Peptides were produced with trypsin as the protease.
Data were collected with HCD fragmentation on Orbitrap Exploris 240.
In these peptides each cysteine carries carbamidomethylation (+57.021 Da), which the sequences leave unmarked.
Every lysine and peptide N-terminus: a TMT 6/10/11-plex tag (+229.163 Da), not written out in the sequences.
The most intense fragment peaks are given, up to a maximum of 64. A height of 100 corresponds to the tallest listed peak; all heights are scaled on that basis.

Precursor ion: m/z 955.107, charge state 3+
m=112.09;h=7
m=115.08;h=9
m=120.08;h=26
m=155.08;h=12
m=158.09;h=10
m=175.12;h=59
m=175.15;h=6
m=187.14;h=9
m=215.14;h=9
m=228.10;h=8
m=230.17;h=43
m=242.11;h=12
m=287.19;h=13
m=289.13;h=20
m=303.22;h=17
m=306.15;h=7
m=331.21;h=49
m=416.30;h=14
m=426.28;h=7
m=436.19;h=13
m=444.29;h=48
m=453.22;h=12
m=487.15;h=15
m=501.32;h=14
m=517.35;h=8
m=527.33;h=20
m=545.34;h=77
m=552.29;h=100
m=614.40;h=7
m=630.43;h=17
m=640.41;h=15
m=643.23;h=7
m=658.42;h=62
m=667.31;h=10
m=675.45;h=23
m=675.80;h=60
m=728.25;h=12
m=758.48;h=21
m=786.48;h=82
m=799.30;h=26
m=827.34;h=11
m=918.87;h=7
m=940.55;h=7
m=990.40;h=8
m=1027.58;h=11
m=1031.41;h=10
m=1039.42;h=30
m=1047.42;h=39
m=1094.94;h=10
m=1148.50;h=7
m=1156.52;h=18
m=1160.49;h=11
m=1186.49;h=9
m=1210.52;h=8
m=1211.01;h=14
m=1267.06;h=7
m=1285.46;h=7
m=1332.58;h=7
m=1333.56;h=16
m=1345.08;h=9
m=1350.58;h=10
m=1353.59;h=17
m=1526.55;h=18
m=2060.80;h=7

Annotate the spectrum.
112.09 immonium R-NH3
120.08 immonium F
155.08 PG internal
158.09 y1-NH3
175.12 y1
187.14 IT-CO internal
215.14 IT internal
230.17 intact tag
242.11 PGS internal
289.13 y2-NH3
303.22 a1
306.15 y2
331.21 b1
416.30 a2
426.28 b2-H2O
436.19 y3-NH3
444.29 b2
453.22 y3
487.15 PCND internal
517.35 a3
527.33 b3-H2O
545.34 b3
552.29 y4
630.43 a4
640.41 b4-H2O
658.42 b4
667.31 y5
675.80 y10(2+)
758.48 a5
786.48 b5
827.34 y6
918.87 y14(2+)
940.55 b7
990.40 y7
1027.58 b8
1039.42 y17(2+)
1047.42 y8
1094.94 y18-NH3(2+)
1156.52 b18(2+)
1186.49 y9-NH3
1210.52 y20(2+)
1211.01 y20(2+)+i
1267.06 y21(2+)
1332.58 y10-H2O
1333.56 y10-NH3
1350.58 y10
2060.80 y17-NH3

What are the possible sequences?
{"TITLQPGSPCNDFRGYCDVFMR": 0.99}